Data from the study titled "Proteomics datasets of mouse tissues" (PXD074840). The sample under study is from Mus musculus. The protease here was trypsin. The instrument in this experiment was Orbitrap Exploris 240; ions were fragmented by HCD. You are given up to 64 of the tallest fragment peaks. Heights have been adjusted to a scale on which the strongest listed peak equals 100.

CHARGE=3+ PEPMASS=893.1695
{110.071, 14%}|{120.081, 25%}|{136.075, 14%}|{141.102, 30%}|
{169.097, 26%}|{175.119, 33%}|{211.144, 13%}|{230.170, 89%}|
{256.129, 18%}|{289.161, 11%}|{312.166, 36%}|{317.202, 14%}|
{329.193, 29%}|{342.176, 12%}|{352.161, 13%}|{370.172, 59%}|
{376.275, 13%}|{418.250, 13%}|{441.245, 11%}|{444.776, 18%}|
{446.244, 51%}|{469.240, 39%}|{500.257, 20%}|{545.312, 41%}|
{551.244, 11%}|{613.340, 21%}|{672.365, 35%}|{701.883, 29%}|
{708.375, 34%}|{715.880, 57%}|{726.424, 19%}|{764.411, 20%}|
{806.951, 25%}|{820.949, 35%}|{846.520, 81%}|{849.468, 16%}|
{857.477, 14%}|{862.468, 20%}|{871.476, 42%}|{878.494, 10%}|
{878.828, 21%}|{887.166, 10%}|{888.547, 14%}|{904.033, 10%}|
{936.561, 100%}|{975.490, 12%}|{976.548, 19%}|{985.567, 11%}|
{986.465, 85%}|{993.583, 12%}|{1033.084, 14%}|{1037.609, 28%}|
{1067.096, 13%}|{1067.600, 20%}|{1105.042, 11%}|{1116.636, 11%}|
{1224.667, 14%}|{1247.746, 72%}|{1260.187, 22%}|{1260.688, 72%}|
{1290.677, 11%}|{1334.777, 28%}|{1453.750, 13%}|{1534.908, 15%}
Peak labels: {"936.56": "y9", "230.17": "whole tag", "986.47": "b6", "846.52": "y14++", "1247.75": "y12", "715.88": "b8++", "446.24": "b2", "871.48": "b11++", "545.31": "b3", "312.17": "y3-NH3", "672.37": "b7++", "820.95": "b10++", "708.38": "b4", "175.12": "y1", "329.19": "y3", "1334.78": "y13", "1037.61": "y10", "613.34": "y6", "862.47": "b11-H2O++", "500.26": "y5", "764.41": "b9++", "1067.60": "y17++ iso1", "976.55": "b13++", "726.42": "y7", "136.08": "imm(Y)", "1033.08": "b14++", "317.20": "b1", "211.14": "internal PL", "1067.10": "y17++", "418.25": "a2", "985.57": "y16++", "1116.64": "y18++", "904.03": "y15++", "887.17": "p-H2O+++"}
Likeliest peptide: [TMT6plex]-SEVYYDK[TMT6plex]SPLTPILLGNPGR (prob. 99%)
Mods: a TMT 6/10/11-plex tag on the N-terminus and a TMT 6/10/11-plex tag on K7
Chemical formula: C117[13C]8H199N27[15N]2O35
Monoisotopic mass: 2676.4892 Da
Precursor mass error: -1.0 ppm
Explained intensity: 65%
Backbone bonds with an ion: 16 of 19
Organism: Mus musculus